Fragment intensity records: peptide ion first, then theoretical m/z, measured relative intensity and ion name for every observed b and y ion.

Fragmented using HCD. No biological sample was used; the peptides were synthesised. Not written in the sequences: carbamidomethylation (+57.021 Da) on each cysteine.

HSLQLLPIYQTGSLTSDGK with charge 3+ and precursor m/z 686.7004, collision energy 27
147.113   142 <y1>
204.134   116 <y2>
338.182   39 <b3>
346.708   120 <b6²⁺>
395.235   513 <b7²⁺>
406.193   200 <y4>
451.777   103 <b8²⁺>
497.246   71 <y10²⁺>
507.241   222 <y5>
533.308   86 <b9²⁺>
578.778   113 <y11²⁺>
579.325   266 <b5>
620.325   150 <y6>
647.861   89 <b11²⁺>
683.846   286 <y13²⁺>
692.409   999 <b6>
707.357   173 <y7>
764.378   819 <y8>
789.462   70 <b7>
865.426   774 <y9>
902.546   835 <b8>
993.485   278 <y10>
1065.609   183 <b9>
1156.548   234 <y11>

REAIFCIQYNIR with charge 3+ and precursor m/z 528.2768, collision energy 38
175.119   570 <y1>
357.188   197 <b3>
402.246   227 <y3>
470.272   921 <b4>
565.309   875 <y4>
617.341   797 <b5>
693.368   999 <y5>
777.371   580 <b6>
806.452   378 <y6>
966.483   73 <y7>

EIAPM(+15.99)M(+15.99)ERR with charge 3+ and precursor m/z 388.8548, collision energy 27
166.114   19 <y2²⁺>
175.119   54 <y1>
243.134   45 <b2>
304.153   34 <y4²⁺>
331.220   84 <y2>
377.670   112 <y5²⁺>
426.197   999 <y6²⁺>
461.715   605 <y7²⁺>
518.257   22 <y8²⁺>
607.298   7 <y4>

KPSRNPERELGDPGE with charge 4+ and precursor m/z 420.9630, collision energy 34
148.060   450 <y1>
195.115   9 <b5³⁺>
205.082   48 <y2>
226.155   7 <b2>
292.169   8 <b5²⁺>
302.135   22 <y3>
405.217   5 <b7²⁺>
422.230   28 <b11³⁺>
460.572   508 <b12³⁺>
469.288   6 <b4>
492.923   25 <b13³⁺>
511.930   46 <b14³⁺>
547.789   14 <b9²⁺>
583.331   6 <b5>
604.331   11 <b10²⁺>
632.841   33 <b11²⁺>
690.355   999 <b12²⁺>

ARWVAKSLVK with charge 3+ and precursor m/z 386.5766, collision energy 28
147.113   575 <y1>
207.616   44 <b3²⁺>
223.652   16 <y4²⁺>
228.146   223 <b2>
246.181   340 <y2>
257.150   13 <b4²⁺>
287.700   66 <y5²⁺>
292.669   15 <b5²⁺>
323.218   77 <y6²⁺>
356.716   43 <b6²⁺>
359.265   127 <y3>
400.232   291 <b7²⁺>
414.225   381 <b3>
446.297   782 <y4>
456.774   345 <b8²⁺>
465.792   34 <y8²⁺>
506.309   74 <b9²⁺>
513.293   818 <b4>
543.843   10 <y9²⁺>
574.392   372 <y5>
584.330   999 <b5>
645.429   294 <y6>
712.425   368 <b6>
744.498   18 <y7>
799.457   77 <b7>
912.541   58 <b8>

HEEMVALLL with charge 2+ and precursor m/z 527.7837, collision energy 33
132.102   161 <y1>
245.186   360 <y2>
267.109   115 <b2>
313.634   27 <b5²⁺>
349.152   50 <b6²⁺>
358.270   47 <y3>
396.151   81 <b3>
527.192   145 <b4>
528.376   840 <y5>
626.260   310 <b5>
697.297   999 <b6>
810.381   644 <b7>
923.466   42 <b8>

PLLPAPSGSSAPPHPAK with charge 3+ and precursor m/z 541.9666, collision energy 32
147.113   313 <y1>
211.144   804 <b2>
218.150   44 <y2>
315.203   349 <y3>
323.687   360 <y6²⁺>
324.228   323 <b3>
452.262   99 <y4>
492.318   368 <b5>
518.265   102 <y11²⁺>
549.314   154 <y5>
566.791   445 <y12²⁺>
602.309   41 <y13²⁺>
646.367   999 <y6>
650.836   159 <y14²⁺>
707.378   156 <y15²⁺>
717.404   186 <y7>
733.424   108 <b8>
804.436   155 <y8>
891.468   55 <y9>
907.488   55 <b10>
948.490   89 <y10>
1035.522   72 <y11>
1132.575   108 <y12>

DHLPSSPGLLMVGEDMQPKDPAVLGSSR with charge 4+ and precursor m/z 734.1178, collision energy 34
175.119   151 <y1>
253.093   304 <b2>
262.151   42 <y2>
349.183   57 <y3>
366.177   578 <b3>
396.188   97 <b8²⁺>
406.204   217 <y4>
452.730   128 <b9²⁺>
509.272   176 <b10²⁺>
519.289   289 <y5>
550.262   29 <b5>
563.814   260 <y11²⁺>
574.792   37 <b11²⁺>
618.357   100 <y6>
637.294   144 <b6>
693.364   73 <y13²⁺>
717.358   34 <b14²⁺>
750.877   84 <y14²⁺>
786.447   999 <y8>
791.368   446 <b8>
815.399   56 <y15²⁺>
843.422   41 <b24³⁺>
843.909   622 <y16²⁺>
893.444   324 <y17²⁺>
894.459   233 <y26³⁺>
904.452   642 <b9>
958.964   244 <y18²⁺>
1015.506   80 <y19²⁺>
1016.995   32 <b19²⁺>
1017.536   359 <b10>
1029.569   78 <y10>
1126.621   764 <y11>
1148.577   117 <b11>
1254.680   54 <y12>

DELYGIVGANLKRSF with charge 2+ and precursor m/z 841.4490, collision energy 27
166.086   11 <y1>
245.077   539 <b2>
253.118   10 <y2>
358.161   665 <b3>
409.219   187 <y3>
446.754   12 <y8²⁺>
496.288   85 <y9²⁺>
521.224   123 <b4>
537.314   121 <y4>
552.830   76 <y10²⁺>
578.246   442 <b5>
581.341   314 <y11²⁺>
650.398   64 <y5>
662.872   640 <y12²⁺>
691.330   307 <b6>
715.394   162 <b13²⁺>
719.414   435 <y13²⁺>
758.910   103 <b14²⁺>
764.441   151 <y6>
783.936   250 <y14²⁺>
790.398   116 <b7>
835.478   165 <y7>
847.420   30 <b8>
892.500   999 <y8>
918.457   28 <b9>
991.568   883 <y9>
1032.500   15 <b10>
1104.652   132 <y10>
1145.584   28 <b11>
1161.674   516 <y11>
1324.737   144 <y12>

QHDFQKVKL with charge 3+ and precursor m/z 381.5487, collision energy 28
132.102   800 <y1>
260.197   800 <y2>
359.265   283 <y3>
381.747   274 <y6²⁺>
439.261   153 <y7²⁺>
487.360   399 <y4>
506.272   999 <b8²⁺>
528.220   464 <b4>
615.419   124 <y5>

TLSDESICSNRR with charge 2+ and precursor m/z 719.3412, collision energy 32
175.119   243 <y1>
215.139   245 <b2>
302.171   47 <b3>
331.220   17 <y2>
403.208   32 <y6²⁺>
417.198   49 <b4>
446.725   287 <y7²⁺>
511.246   999 <y8²⁺>
532.295   35 <y4>
546.241   25 <b5>
568.759   88 <y9²⁺>
612.275   141 <y10²⁺>
633.273   30 <b6>
668.817   92 <y11²⁺>
692.326   39 <y5>
805.410   16 <y6>
1136.511   44 <y9>
1223.543   28 <y10>
1263.563   56 <b11>

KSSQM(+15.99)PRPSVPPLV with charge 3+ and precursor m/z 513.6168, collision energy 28
118.086   103 <y1>
231.170   13 <y2>
328.223   22 <y3>
425.276   74 <y4>
431.225   2 <b4>
464.737   2 <b8²⁺>
508.253   16 <b9²⁺>
557.787   999 <b10²⁺>
606.314   111 <b11²⁺>
654.840   46 <b12²⁺>
711.382   385 <b13²⁺>
1114.567   7 <b10>

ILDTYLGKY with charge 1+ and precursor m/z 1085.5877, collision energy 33
182.081   90 <y1>
227.175   481 <b2>
310.176   446 <y2>
342.202   558 <b3>
367.198   649 <y3>
443.250   800 <b4>
480.282   775 <y4>
606.313   999 <b5>
643.345   276 <y5>
719.397   204 <b6>
744.393   330 <y6>
859.420   167 <y7>